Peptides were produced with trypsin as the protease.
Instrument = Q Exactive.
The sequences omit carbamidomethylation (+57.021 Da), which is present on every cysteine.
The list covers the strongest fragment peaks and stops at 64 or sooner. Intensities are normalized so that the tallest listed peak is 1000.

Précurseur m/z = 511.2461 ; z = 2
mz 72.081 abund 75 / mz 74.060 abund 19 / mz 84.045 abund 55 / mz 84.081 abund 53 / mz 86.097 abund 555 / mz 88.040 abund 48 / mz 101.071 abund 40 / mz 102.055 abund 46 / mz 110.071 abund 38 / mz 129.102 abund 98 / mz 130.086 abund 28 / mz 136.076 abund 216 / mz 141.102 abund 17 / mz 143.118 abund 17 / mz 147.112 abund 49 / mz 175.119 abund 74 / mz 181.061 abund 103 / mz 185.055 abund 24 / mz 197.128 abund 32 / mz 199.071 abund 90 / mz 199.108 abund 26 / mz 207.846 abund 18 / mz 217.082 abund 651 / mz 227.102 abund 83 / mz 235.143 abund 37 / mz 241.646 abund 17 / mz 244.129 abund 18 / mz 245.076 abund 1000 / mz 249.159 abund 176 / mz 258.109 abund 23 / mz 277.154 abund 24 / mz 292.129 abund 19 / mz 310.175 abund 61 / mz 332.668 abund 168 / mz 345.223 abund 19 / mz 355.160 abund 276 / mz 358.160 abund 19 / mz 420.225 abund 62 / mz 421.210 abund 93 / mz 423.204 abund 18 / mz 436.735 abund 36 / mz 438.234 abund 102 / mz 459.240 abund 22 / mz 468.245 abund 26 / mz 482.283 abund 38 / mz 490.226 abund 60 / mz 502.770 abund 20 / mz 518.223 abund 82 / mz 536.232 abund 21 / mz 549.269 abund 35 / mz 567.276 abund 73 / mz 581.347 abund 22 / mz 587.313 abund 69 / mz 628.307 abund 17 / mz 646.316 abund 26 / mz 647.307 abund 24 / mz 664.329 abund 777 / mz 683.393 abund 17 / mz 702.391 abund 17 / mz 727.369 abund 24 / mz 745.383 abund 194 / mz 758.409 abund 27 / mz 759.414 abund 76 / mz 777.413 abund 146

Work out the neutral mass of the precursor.
The m/z less the proton mass (1.00728), all multiplied by 2, is 1020.478 Da.

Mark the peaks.
147.112  y1 +K
310.175  y2 +Y
438.234  y3 +Q
567.276  y4 +E
664.329  y5 +P
332.668  y5^2
777.413  y6 +L
245.076  b2 +DE
358.160  b3 +L
129.102  y1-H2O
130.086  y1-NH3
420.225  y3-H2O
421.210  y3-NH3
549.269  y4-H2O
646.316  y5-H2O
647.307  y5-NH3
88.040  a1
217.082  a2
199.108  internal-PE-CO
227.102  internal-PE
258.109  internal-EQ
292.129  internal-QY
355.160  internal-PEQ
468.245  internal-LPEQ
518.223  internal-PEQY
84.045  immonium E-H2O
84.081  immonium K-NH3
86.097  immonium L/I
101.071  immonium Q
102.055  immonium E
136.076  immonium Y

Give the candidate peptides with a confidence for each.
#1 DELPEQYK, probability 99%

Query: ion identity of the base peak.
The ion observed at m/z 245.076 is b2. It represents the first 2 residues (DE), charge 1+.

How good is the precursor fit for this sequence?
Calculated m/z: 511.2455; error: +1.2 ppm.